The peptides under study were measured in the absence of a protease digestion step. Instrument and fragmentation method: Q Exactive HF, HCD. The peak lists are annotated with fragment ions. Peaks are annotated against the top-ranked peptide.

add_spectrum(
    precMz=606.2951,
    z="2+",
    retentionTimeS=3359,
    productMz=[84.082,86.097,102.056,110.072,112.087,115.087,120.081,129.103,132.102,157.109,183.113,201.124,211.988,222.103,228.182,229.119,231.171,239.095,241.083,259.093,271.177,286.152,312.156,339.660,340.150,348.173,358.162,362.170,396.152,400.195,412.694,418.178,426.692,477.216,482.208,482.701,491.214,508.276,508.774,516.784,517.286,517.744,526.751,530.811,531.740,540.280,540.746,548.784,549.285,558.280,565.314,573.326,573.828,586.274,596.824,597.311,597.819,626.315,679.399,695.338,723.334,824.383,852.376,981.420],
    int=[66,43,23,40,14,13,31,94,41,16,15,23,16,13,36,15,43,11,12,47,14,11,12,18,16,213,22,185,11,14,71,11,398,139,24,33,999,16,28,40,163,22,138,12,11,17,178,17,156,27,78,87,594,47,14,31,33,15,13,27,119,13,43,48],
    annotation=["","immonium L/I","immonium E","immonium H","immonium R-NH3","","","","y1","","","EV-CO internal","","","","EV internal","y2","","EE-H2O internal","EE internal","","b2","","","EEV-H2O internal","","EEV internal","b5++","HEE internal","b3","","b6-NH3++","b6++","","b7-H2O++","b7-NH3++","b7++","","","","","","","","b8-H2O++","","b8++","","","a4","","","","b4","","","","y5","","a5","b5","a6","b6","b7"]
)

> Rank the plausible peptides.
RENWHEEVL
Estimated confidence: 0.99

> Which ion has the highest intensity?
The signal at m/z 491.214 is annotated b7++: the first 7 residues (RENWHEE), charge 2+.

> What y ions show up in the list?
y1, y2 and y5.

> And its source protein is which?
Transformation/transcription domain-associated protein (TRRAP, Q9Y4A5), residues 3329 to 3337.

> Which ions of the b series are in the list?
b2, b3, b4, b5, b6, b7 and b8.